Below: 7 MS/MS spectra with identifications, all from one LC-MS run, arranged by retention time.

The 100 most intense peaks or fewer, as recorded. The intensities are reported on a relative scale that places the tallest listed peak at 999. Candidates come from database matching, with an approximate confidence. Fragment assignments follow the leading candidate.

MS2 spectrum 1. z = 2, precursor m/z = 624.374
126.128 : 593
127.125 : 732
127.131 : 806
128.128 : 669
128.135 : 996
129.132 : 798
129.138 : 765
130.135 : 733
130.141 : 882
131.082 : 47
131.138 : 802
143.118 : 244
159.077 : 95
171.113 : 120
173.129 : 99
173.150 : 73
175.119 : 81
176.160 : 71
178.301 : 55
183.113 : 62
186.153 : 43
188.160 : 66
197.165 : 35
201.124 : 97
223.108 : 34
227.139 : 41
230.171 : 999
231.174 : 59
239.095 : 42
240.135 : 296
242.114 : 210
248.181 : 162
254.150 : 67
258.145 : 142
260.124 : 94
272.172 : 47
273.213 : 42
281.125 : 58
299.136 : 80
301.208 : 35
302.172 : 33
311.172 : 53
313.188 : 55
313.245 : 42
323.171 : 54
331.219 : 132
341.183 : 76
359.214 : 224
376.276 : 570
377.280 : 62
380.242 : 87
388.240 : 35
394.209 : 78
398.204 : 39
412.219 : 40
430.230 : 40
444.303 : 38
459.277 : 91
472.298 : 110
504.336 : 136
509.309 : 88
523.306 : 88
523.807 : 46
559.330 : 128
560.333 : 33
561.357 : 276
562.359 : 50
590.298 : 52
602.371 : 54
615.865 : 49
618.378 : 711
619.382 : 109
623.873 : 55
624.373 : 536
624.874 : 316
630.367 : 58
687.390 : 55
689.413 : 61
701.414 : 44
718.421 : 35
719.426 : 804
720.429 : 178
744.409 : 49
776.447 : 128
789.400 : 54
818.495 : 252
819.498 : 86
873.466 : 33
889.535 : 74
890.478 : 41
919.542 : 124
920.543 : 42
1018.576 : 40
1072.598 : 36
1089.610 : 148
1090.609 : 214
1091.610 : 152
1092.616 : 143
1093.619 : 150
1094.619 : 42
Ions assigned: y_1 +K[TMT6plex] at 376.276 | y_2 +Q at 504.336 | y_3 +G at 561.357 | y_4 +G at 618.378 | y_5 +A at 689.413 | y_6 +S at 776.447 | y_7 +L at 889.535 | b_1 +[TMT6plex]-E at 359.214 | b_2 +L at 472.298 | b_3 +S at 559.330 | b_4 +A at 630.367 | b_5 +G at 687.390 | b_6 +G at 744.409 | a_1 at 331.219 | a_2 at 444.303 | a_4 at 602.371 | precursor-NH3(2+) at 615.865 | precursor(2+) at 624.373 | cleaved tag at 230.171 | reporter ion at 126.128 | reporter ion at 127.125 | reporter ion at 127.131 | reporter ion at 128.128 | reporter ion at 128.135 | reporter ion at 129.132 | reporter ion at 129.138 | reporter ion at 130.135 | reporter ion at 130.141 | reporter ion at 131.138 | cleaved tag isotope at 231.174 | y_1 isotope at 377.280 | b_3 isotope at 560.333 | y_3 isotope at 562.359 | y_4 isotope at 619.382 | precursor(2+) isotope at 624.874
Top hit: [TMT6plex]-ELSAGGQK[TMT6plex]
Posterior probability: 99%
Close rivals: n/a
Monoisotopic mass: 1246.7287 Da | Matched intensity: 67% | Stretches of unproven order: none

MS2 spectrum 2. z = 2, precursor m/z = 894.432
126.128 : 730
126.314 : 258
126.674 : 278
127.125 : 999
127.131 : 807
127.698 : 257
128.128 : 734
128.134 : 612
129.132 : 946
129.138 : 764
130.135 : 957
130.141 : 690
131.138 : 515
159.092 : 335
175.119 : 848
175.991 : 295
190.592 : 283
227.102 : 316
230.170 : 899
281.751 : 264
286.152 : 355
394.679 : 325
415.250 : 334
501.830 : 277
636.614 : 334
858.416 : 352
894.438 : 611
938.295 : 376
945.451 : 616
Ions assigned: y_1 +R at 175.119 | b_2 +[TMT6plex]-GQ at 415.250 | b_6 at 858.416 | b_7 +S at 945.451 | y_2-NH3 at 286.152 | internal-PE at 227.102 | immonium W at 159.092 | cleaved tag at 230.170 | reporter ion at 126.128 | reporter ion at 127.125 | reporter ion at 127.131 | reporter ion at 128.128 | reporter ion at 128.134 | reporter ion at 129.132 | reporter ion at 129.138 | reporter ion at 130.135 | reporter ion at 130.141 | reporter ion at 131.138
Top hit: [TMT6plex]-GQEGQESPEQWQR
Posterior probability: 90%
Close rivals: n/a
Monoisotopic mass: 1786.8437 Da | Matched intensity: 77% | Taxon: Mus musculus | Stretches of unproven order: G1-Q2, E3-E6, P8-Q12

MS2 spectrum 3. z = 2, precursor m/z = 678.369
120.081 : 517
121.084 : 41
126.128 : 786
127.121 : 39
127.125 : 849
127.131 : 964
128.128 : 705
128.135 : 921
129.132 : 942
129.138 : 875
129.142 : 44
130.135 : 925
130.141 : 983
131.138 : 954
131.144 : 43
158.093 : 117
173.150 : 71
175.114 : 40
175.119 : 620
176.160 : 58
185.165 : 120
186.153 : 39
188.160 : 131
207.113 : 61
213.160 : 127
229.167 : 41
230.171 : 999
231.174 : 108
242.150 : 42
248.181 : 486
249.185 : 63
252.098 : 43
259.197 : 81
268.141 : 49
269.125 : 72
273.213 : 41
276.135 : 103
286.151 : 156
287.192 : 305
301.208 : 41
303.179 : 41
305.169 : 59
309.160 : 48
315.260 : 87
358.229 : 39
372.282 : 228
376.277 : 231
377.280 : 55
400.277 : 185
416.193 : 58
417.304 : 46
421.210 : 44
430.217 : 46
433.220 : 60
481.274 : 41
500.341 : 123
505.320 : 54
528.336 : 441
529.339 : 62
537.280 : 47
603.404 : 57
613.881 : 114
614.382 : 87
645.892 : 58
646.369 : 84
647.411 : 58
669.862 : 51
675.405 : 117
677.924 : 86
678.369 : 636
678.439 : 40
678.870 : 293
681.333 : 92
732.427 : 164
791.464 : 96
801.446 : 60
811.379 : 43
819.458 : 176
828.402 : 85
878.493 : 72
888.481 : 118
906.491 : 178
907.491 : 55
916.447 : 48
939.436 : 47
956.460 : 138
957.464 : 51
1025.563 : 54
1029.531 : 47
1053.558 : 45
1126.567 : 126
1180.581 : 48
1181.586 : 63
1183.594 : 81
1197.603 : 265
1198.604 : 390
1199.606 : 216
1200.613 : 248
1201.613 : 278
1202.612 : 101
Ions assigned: y_1 +R at 175.119 | y_2 +Q at 303.179 | y_4 +SF at 537.280 | y_6 +GS at 681.333 | y_7 +F at 828.402 | y_8 +Q at 956.460 | b_1 +[TMT6plex]-G at 287.192 | b_2 +L at 400.277 | b_3 +Q at 528.336 | b_4 +F at 675.405 | b_5 +G at 732.427 | b_6 +S at 819.458 | b_7 +S at 906.491 | b_8 +F at 1053.558 | y_1-NH3 at 158.093 | y_2-NH3 at 286.151 | y_3-NH3 at 433.220 | y_7-NH3 at 811.379 | y_8-NH3 at 939.436 | b_6-H2O at 801.446 | b_7-H2O at 888.481 | a_1 at 259.197 | a_2 at 372.282 | a_3 at 500.341 | a_4 at 647.411 | a_6 at 791.464 | a_7 at 878.493 | a_8 at 1025.563 | precursor(2+) at 678.369 | internal-LQ at 242.150 | internal-QF at 276.135 | immonium F at 120.081 | cleaved tag at 230.171 | reporter ion at 126.128 | reporter ion at 127.121 | reporter ion at 127.125 | reporter ion at 127.131 | reporter ion at 128.128 | reporter ion at 128.135 | reporter ion at 129.132 | reporter ion at 129.138 | reporter ion at 129.142 | reporter ion at 130.135 | reporter ion at 130.141 | reporter ion at 131.138 | reporter ion at 131.144 | immonium F isotope at 121.084 | cleaved tag isotope at 231.174 | b_3 isotope at 529.339 | precursor(2+) isotope at 678.870 | b_7 isotope at 907.491 | y_8 isotope at 957.464
Top hit: [TMT6plex]-GLQFGSSFQR
Posterior probability: 99%
Close rivals: n/a
Monoisotopic mass: 1354.7196 Da | Matched intensity: 77% | Taxon: Mus musculus | Stretches of unproven order: none

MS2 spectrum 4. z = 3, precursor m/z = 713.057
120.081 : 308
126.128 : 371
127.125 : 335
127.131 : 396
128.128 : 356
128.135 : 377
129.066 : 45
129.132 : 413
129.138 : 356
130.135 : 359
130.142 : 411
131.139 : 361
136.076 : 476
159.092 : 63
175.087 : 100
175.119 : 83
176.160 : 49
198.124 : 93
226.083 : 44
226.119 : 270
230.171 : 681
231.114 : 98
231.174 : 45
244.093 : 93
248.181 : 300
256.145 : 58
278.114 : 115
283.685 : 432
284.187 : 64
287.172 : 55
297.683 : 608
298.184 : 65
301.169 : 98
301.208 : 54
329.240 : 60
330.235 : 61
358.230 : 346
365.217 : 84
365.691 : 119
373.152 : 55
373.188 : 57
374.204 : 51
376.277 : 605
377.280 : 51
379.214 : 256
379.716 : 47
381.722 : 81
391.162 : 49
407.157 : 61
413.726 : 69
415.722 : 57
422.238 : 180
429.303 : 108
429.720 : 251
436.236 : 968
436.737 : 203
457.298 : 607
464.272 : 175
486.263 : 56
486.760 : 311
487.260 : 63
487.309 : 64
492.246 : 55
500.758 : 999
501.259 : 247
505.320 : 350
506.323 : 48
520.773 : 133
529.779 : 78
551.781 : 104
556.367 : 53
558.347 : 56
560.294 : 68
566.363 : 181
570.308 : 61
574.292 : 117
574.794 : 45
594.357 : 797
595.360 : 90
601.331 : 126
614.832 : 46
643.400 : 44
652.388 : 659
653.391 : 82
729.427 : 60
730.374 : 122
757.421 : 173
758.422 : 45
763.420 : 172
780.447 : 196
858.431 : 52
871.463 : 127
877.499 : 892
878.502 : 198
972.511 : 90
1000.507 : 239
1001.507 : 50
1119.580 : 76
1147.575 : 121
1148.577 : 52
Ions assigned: y_1 +K[TMT6plex] at 376.277 | y_2 +E at 505.320 | y_3 +F at 652.388 | y_4 +Q at 780.447 | y_5 +P at 877.499 | b_1 +[TMT6plex]-Q at 358.230 | b_2 +V at 457.298 | b_3 +H at 594.357 | b_3(2+) at 297.683 | b_4 +Y at 757.421 | b_4(2+) at 379.214 | b_5 +N at 871.463 | b_5(2+) at 436.236 | b_6 +E at 1000.507 | b_6(2+) at 500.758 | b_7 +F at 1147.575 | b_7(2+) at 574.292 | y_2-H2O at 487.309 | y_4-NH3 at 763.420 | y_4-H2O(2+) at 381.722 | b_6-NH3(2+) at 492.246 | a_1 at 330.235 | a_2 at 429.303 | a_3 at 566.363 | a_4 at 729.427 | a_6 at 972.511 | a_7 at 1119.580 | internal-PQ-CO at 198.124 | internal-NE-H2O at 226.083 | internal-PQ at 226.119 | internal-NE at 244.093 | internal-YN at 278.114 | internal-NEF-H2O at 373.152 | internal-PQF at 373.188 | internal-NEF at 391.162 | internal-YNE at 407.157 | immonium F at 120.081 | immonium Y at 136.076 | cleaved tag at 230.171 | reporter ion at 126.128 | reporter ion at 127.125 | reporter ion at 127.131 | reporter ion at 128.128 | reporter ion at 128.135 | reporter ion at 129.132 | reporter ion at 129.138 | reporter ion at 130.135 | reporter ion at 130.142 | reporter ion at 131.139 | cleaved tag isotope at 231.174 | b_3(2+) isotope at 298.184 | y_1 isotope at 377.280 | b_4(2+) isotope at 379.716 | b_5(2+) isotope at 436.737 | b_6(2+) isotope at 501.259 | y_2 isotope at 506.323 | b_7(2+) isotope at 574.794 | b_3 isotope at 595.360 | y_3 isotope at 653.391 | b_4 isotope at 758.422 | y_5 isotope at 878.502 | b_6 isotope at 1001.507 | b_7 isotope at 1148.577
Top hit: [TMT6plex]-QVHYNEFIPQFEK[TMT6plex]
Posterior probability: 99%
Close rivals: n/a
Monoisotopic mass: 2136.1410 Da | Matched intensity: 81% | Taxon: Mus musculus | Stretches of unproven order: none

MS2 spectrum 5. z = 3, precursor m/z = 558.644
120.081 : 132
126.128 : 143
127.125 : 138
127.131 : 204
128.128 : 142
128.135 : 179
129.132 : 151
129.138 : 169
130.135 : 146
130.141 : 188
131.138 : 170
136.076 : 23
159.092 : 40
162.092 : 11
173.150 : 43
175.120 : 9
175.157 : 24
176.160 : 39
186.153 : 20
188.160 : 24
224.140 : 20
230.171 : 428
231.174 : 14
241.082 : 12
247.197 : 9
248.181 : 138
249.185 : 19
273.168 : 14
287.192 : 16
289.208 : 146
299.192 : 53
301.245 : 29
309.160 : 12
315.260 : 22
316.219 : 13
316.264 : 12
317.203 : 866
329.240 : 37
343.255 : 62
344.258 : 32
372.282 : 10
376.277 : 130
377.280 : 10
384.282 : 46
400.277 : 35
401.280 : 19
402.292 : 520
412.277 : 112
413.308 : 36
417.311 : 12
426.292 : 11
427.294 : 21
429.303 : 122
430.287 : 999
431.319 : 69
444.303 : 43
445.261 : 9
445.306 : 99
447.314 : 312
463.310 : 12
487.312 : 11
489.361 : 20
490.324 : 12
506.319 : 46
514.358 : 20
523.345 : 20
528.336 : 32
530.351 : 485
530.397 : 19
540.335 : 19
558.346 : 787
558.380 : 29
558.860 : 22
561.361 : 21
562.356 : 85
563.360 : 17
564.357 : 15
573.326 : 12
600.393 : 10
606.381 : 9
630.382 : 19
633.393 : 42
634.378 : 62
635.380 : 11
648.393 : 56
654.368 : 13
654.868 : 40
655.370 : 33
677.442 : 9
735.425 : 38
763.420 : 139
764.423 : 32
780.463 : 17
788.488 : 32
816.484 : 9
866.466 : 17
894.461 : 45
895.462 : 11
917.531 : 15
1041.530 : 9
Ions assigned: y_1 +K[TMT6plex] at 376.277 | y_2 +W at 562.356 | y_3 +A at 633.393 | y_3(2+) at 317.203 | y_4 +F at 780.463 | b_1 +[TMT6plex]-L at 343.255 | b_2 +Y at 506.319 | b_3 +Q at 634.378 | b_4 +E at 763.420 | b_5 +M at 894.461 | b_6 +F at 1041.530 | y_2-NH3(2+) at 273.168 | a_1 at 315.260 | a_3 at 606.381 | a_4 at 735.425 | a_5 at 866.466 | immonium F at 120.081 | immonium Y at 136.076 | immonium W at 159.092 | cleaved tag at 230.171 | reporter ion at 126.128 | reporter ion at 127.125 | reporter ion at 127.131 | reporter ion at 128.128 | reporter ion at 128.135 | reporter ion at 129.132 | reporter ion at 129.138 | reporter ion at 130.135 | reporter ion at 130.141 | reporter ion at 131.138 | cleaved tag isotope at 231.174 | b_1 isotope at 344.258 | y_1 isotope at 377.280 | y_2 isotope at 563.360 | b_3 isotope at 635.380 | b_4 isotope at 764.423 | b_5 isotope at 895.462
Top hit: [TMT6plex]-LYQEMFAWK[TMT6plex]
Posterior probability: 99%
Close rivals: n/a
Monoisotopic mass: 1672.9053 Da | Matched intensity: 45% | Taxon: Mus musculus | Stretches of unproven order: none

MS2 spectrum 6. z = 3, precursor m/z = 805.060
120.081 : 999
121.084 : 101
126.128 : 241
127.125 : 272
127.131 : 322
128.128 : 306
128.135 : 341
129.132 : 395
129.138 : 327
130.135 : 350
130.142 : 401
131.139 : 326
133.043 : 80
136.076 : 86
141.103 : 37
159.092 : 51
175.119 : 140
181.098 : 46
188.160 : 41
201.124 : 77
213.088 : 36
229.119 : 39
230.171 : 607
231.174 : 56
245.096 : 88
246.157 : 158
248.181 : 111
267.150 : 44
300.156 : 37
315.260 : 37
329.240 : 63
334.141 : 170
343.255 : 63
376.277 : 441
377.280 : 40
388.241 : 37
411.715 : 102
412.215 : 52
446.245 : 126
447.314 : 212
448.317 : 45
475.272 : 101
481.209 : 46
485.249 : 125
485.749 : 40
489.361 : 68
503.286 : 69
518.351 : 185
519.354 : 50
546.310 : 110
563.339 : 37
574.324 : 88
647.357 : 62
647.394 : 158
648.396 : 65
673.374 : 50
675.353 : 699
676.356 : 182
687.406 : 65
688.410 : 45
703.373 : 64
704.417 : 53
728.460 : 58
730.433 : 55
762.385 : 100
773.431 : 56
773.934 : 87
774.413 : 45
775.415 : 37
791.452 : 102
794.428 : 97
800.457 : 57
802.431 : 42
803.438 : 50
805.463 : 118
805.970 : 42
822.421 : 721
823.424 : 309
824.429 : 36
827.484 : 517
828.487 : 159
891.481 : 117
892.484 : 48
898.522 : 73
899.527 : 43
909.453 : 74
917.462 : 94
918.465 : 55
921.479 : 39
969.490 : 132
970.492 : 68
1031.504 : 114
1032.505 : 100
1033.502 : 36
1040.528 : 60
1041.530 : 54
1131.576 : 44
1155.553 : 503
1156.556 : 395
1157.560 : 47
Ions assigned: y_1 +R at 175.119 | y_2 +A at 246.157 | y_3(2+) +D at 181.098 | y_7 at 703.373 | y_8 +A at 774.413 | y_9 +F at 921.479 | b_1 +[TMT6plex]-I at 343.255 | b_2 +C[Carbamidomethyl] at 503.286 | b_3 +A at 574.324 | b_4 +L at 687.406 | b_5 +D at 802.431 | b_6 +D at 917.462 | b_7 +N at 1031.504 | a_1 at 315.260 | internal-ALD at 300.156 | immonium F at 120.081 | immonium C(cam) at 133.043 | cleaved tag at 230.171 | reporter ion at 126.128 | reporter ion at 127.125 | reporter ion at 127.131 | reporter ion at 128.128 | reporter ion at 128.135 | reporter ion at 129.132 | reporter ion at 129.138 | reporter ion at 130.135 | reporter ion at 130.142 | reporter ion at 131.139 | immonium F isotope at 121.084 | cleaved tag isotope at 231.174 | b_4 isotope at 688.410 | y_8 isotope at 775.415 | b_6 isotope at 918.465 | b_7 isotope at 1032.505 | b_7 2nd isotope at 1033.502
Top hit: [TMT6plex]-IC[Carbamidomethyl]ALDDNVC[Carbamidomethyl]MAFAGLTADAR
Posterior probability: 99%
Close rivals: n/a
Monoisotopic mass: 2412.1439 Da | Matched intensity: 44% | Taxon: Mus musculus | Stretches of unproven order: V8-A11, G14-A17

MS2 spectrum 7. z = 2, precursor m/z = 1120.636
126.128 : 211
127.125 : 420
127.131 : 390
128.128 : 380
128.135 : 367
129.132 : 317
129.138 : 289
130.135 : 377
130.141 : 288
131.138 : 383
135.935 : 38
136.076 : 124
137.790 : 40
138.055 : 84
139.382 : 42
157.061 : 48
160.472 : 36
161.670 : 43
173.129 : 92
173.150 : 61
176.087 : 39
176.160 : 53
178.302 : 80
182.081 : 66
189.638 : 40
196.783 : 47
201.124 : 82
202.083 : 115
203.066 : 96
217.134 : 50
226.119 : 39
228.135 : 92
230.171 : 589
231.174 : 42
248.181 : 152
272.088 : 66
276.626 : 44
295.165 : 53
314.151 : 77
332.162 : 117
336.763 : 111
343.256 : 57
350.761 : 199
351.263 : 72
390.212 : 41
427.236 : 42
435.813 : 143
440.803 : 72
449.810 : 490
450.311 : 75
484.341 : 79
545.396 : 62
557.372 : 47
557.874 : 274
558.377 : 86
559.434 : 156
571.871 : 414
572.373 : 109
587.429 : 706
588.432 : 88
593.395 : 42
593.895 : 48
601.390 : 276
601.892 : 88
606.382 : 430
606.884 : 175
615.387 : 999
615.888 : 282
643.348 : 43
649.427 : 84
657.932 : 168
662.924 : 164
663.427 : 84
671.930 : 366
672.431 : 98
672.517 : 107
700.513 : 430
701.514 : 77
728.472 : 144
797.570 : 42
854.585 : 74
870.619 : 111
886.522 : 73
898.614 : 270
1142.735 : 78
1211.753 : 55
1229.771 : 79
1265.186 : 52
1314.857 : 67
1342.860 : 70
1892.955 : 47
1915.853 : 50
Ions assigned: y_1 +Y at 182.081 | y_2 +L at 295.165 | b_1 +[TMT6plex]-K[TMT6plex] at 587.429 | b_2 +L at 700.513 | b_3 +P at 797.570 | b_4 +T at 898.614 | b_6 +PF at 1142.735 | b_7 +S at 1229.771 | b_8 +L at 1342.860 | b_8(2+) at 671.930 | b_9(2+) +L at 728.472 | b_12(2+) +NSD at 886.522 | b_7-H2O at 1211.753 | b_8-H2O(2+) at 662.924 | a_1 at 559.434 | a_2 at 672.517 | a_4 at 870.619 | a_8 at 1314.857 | internal-PFS-H2O at 314.151 | internal-PFS at 332.162 | internal-PTPFSL at 643.348 | immonium Y at 136.076 | cleaved tag at 230.171 | reporter ion at 126.128 | reporter ion at 127.125 | reporter ion at 127.131 | reporter ion at 128.128 | reporter ion at 128.135 | reporter ion at 129.132 | reporter ion at 129.138 | reporter ion at 130.135 | reporter ion at 130.141 | reporter ion at 131.138 | cleaved tag isotope at 231.174 | b_1 isotope at 588.432 | b_8-H2O(2+) isotope at 663.427 | b_8(2+) isotope at 672.431 | b_2 isotope at 701.514
Top hit: [TMT6plex]-K[TMT6plex]LPTPFSLLNSDSSLY
Posterior probability: 99%
Close rivals: n/a
Monoisotopic mass: 2239.2506 Da | Matched intensity: 54% | Taxon: Mus musculus | Stretches of unproven order: P5-F6, N10-D12

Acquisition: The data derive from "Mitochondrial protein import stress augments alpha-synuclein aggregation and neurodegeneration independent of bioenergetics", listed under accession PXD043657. The origin of the sample is Mus musculus. Sample details: material: spinal cord, Triton X-100 insoluble fraction; extract: 0.5% Triton X-100 insoluble fraction. Digest: trypsin. Instrument used: Orbitrap Fusion Lumos.